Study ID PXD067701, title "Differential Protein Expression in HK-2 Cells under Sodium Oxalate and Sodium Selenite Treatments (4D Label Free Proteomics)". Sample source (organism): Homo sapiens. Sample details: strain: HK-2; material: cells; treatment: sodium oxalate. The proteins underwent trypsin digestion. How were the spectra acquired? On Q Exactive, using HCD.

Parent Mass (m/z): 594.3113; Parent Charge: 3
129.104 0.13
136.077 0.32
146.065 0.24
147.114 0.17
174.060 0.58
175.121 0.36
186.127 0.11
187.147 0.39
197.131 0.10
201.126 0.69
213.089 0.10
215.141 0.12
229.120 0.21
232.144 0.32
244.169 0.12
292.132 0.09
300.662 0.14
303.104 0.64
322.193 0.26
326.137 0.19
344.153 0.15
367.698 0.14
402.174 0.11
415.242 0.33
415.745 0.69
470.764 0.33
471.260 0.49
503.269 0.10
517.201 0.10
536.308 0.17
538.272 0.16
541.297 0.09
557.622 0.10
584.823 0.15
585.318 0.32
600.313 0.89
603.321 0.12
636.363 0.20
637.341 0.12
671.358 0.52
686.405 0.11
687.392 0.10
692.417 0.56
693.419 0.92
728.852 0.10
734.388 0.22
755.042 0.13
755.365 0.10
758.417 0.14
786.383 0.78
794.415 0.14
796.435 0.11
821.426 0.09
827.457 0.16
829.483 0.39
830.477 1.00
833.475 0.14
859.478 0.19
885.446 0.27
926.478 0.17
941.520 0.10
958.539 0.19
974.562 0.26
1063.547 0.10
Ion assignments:
175.12	y1
322.19	y2
538.27	y4
637.34	y5
734.39	y6
367.70	y6++
821.43	y7
1063.55	y9
796.44	y14-H2O++
Likeliest peptide: NGQPIHAELSPVTDFR
Certainty: fair, 80%
Precursor neutral mass: 1779.912 Da